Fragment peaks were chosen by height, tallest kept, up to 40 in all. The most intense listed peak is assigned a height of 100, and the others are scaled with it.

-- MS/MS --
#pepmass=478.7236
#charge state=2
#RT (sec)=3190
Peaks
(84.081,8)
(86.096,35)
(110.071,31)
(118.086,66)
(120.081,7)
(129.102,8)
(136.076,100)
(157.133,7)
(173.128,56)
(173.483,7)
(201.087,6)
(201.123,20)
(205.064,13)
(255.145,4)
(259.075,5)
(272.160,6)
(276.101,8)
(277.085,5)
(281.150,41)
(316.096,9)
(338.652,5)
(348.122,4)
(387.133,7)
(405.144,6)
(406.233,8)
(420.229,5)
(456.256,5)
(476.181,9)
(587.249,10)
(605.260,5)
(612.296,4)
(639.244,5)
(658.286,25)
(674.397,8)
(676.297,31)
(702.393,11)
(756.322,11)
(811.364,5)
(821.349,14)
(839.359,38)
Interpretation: SIAEM[+15.9949]GAYV
Match confidence: 0.99
Other contenders: none in contention
PTMs: oxidation on M5; Formula: C41H65N9O15S; Precursor error: +0.6 ppm; Bonds covered: 5 of 8; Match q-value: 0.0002; From protein: Eukaryotic translation initiation factor 2 subunit 1 (EIF2S1, P05198); Position in protein: 26-34
Labelled peaks:
- 86.10: Imm-L/I
- 118.09: y1
- 136.08: Imm-Y
- 173.13: a2
- 201.09: AE internal
- 201.12: b2
- 205.06: M[+15.9949]G internal
- 259.08: EM[+15.9949]-18 internal
- 272.16: b3
- 276.10: M[+15.9949]GA internal
- 277.09: EM[+15.9949] internal
- 281.15: y2
- 348.12: AEM[+15.9949] internal
- 405.14: AEM[+15.9949]G internal
- 587.25: b6-18
- 605.26: b6
- 612.30: b7-64
- 658.29: b7-18
- 676.30: b7
- 756.32: y7
- 811.36: a8
- 821.35: b8-18
- 839.36: b8

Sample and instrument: Biological source: Homo sapiens. Experimental condition: run type: fraction series; strain: SK-N-MC expressing HLA-A*02:01; material: cells; health: Ewing sarcoma; treatment: interferon gamma; dose: 100 IU/mL; time: 24 h; extract: HLA class I peptides (bb7.2 immunoprecipitation); fraction: 1. Was there a digestion step? No, the peptides were measured without protease treatment. Which instrument and fragmentation? Orbitrap Fusion and HCD.